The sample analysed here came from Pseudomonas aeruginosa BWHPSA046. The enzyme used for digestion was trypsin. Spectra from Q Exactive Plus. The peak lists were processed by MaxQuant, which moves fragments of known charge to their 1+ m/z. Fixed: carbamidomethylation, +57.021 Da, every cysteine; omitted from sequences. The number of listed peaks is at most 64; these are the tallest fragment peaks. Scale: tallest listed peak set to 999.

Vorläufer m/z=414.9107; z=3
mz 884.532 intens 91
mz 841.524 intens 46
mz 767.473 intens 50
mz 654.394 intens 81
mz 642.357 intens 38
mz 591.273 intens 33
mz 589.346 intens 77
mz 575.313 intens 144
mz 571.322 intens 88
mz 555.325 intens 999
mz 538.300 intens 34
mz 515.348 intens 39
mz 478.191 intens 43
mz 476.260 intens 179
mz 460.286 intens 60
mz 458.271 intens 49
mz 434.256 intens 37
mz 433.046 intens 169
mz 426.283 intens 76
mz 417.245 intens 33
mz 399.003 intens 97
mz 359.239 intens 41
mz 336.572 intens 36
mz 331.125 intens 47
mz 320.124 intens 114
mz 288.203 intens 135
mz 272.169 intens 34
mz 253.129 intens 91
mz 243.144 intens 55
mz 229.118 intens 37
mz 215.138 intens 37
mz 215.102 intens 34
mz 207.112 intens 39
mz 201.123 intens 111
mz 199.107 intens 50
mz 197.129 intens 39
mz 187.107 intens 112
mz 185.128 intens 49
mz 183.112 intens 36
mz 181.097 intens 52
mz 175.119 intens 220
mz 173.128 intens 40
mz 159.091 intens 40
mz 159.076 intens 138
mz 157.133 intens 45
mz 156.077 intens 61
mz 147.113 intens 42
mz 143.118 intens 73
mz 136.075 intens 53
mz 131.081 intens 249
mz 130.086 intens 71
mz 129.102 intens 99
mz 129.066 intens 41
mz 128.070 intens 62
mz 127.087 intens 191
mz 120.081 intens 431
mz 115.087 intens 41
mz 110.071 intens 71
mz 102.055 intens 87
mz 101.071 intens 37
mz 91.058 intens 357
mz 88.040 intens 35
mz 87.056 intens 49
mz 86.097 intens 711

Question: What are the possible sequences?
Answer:
* RVAVEIDTALR, probability 0.99

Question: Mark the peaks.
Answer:
y1 +R	175.119
y2 +L	288.203
y3 +A	359.239
y4 +T	460.286
y5 +D	575.313
b4	426.283
b5 +E	555.325
b2-NH3(2+)	120.081
b5-NH3	538.300
int. AL-CO	157.133
int. AL	185.128
int. VE-CO	201.123
int. VE	229.118
immonium L/I	86.097
immonium D	88.040
immonium E	102.055

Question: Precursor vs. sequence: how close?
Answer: The computed m/z is 414.9103; the error is therefore +0.9 ppm.

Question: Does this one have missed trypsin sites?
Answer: Yes; the enzyme missed 1, after R1.

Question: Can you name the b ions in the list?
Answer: b4 and b5.